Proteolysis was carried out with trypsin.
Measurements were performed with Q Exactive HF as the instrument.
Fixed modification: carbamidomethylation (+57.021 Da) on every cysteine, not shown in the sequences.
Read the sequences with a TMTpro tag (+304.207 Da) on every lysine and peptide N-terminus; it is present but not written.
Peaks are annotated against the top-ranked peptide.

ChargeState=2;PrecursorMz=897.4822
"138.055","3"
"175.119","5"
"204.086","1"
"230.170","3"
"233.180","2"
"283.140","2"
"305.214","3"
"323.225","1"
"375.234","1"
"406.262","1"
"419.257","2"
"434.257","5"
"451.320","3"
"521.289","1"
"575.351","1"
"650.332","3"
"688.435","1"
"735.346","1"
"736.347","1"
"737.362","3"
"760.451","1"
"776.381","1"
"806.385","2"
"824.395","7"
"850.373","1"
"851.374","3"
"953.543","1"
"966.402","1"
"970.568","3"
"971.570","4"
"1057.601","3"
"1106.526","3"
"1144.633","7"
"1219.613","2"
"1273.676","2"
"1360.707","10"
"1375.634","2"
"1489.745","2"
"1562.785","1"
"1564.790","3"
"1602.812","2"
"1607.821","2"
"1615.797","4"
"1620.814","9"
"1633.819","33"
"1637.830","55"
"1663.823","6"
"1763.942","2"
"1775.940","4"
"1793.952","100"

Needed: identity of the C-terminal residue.
R, arginine.

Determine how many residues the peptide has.
14 amino acid residues.

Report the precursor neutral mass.
Neutral mass: 1792.950 Da; formula: (m/z − 1.00728) × 2.

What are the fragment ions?
175.119 → y1
375.234 → y3
575.351 → y5
688.435 → y6
970.568 → y9
1057.601 → y10
1144.633 → y11
1273.676 → y12
1360.707 → y13
434.257 → b1
521.289 → b2
650.332 → b3
737.362 → b4
824.395 → b5
1106.526 → b8
1219.613 → b9
953.543 → y9-NH3
806.385 → b5-H2O
1489.745 → b12-NH3
1602.812 → b13-NH3
406.262 → a1
1793.952 → parent
283.140 → int. PGQ
305.214 → cleaved tag
971.570 → y9 M+1

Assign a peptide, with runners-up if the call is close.
ESESSPGQLSISLR
Probability: 99%